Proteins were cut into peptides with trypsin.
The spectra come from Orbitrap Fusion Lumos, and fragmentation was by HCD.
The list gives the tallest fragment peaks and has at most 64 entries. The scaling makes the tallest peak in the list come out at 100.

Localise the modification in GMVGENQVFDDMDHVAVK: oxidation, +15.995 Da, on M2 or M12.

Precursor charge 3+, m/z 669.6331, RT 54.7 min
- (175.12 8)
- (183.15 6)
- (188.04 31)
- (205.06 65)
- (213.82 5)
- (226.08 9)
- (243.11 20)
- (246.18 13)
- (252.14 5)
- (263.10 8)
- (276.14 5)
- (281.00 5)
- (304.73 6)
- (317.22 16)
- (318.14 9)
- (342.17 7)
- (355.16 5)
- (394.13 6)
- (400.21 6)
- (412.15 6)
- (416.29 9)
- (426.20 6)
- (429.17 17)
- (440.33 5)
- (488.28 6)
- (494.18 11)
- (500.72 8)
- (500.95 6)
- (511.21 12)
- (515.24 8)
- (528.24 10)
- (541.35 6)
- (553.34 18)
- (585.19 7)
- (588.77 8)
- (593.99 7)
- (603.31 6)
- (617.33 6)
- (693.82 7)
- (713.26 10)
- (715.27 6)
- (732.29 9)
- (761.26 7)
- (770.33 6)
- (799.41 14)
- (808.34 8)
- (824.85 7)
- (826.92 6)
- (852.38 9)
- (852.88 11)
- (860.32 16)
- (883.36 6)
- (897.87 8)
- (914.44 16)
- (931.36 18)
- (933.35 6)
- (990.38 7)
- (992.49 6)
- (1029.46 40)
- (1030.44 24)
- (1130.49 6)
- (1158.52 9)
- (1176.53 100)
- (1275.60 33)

b2+ at 205.06, y9+ at 1029.46 and y10+ at 1176.53 can be explained by M2 but not by M12. The modification is located at M2, i.e. GM[+15.9949]VGENQVFDDMDHVAVK.

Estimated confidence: very strong
Peaks accounted for: y10+ 1176.53 | b2+ 205.06 | y9+ 1029.46 | y11+ 1275.60 | internal-NQ 243.11 | y5+ 553.34 | internal-GENQ 429.17 | y8+ 914.44 | y3+ 317.22 | y7+ 799.41 | y2+ 246.18 | y15++ M+1 852.88 | y15++ 852.38 | b7+ 732.29 | y10-H2O+ 1158.52 | y4+ 416.29 | y10++ 588.77 | y9++ 515.24 | internal-FD 263.10 | internal-NQV 342.17 | y12-NH3++ 693.82 | y7++ 400.21 | b5-CH4SO+ 426.20 | b7-NH3+ 715.27 | a3+ 276.14